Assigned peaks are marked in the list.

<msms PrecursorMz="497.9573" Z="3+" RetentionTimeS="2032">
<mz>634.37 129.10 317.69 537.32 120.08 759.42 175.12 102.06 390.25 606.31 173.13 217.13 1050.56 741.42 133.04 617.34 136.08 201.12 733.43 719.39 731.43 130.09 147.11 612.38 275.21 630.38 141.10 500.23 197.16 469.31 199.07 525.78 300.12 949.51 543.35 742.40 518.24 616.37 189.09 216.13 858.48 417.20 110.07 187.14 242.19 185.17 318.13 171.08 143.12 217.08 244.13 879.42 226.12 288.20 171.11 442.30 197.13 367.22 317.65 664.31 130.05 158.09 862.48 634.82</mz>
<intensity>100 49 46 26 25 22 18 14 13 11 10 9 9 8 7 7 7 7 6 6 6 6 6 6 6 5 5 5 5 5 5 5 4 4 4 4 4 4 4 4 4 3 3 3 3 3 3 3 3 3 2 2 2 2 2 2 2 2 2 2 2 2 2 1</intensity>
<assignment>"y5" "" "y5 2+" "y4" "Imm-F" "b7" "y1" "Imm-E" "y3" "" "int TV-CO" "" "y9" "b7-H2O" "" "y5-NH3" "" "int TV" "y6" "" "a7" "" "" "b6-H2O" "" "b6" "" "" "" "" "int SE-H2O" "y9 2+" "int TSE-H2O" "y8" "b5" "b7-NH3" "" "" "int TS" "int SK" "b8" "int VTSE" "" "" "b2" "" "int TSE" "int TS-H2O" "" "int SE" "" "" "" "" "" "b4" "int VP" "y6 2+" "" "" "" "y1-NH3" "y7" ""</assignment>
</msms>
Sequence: KITVTSEVPFSKR, 99%
Modified residues: none; Calculated mass: 1490.8457 Da; Mass error: +2.9 ppm; Share of listed intensity explained: 71%; Bonds covered: 9 of 12; Species: Homo sapiens; Precursor neutral mass: 1490.850 Da; Residues the ladder does not order: K1-I2, T3-V4, S11-K12

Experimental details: The sample derives from Homo sapiens. Sample details: material: peripheral blood mononuclear cells; treatment: inflammatory stimulation plus dexamethasone; extract: cytoplasmic proteins. Fragmentation technique: HCD.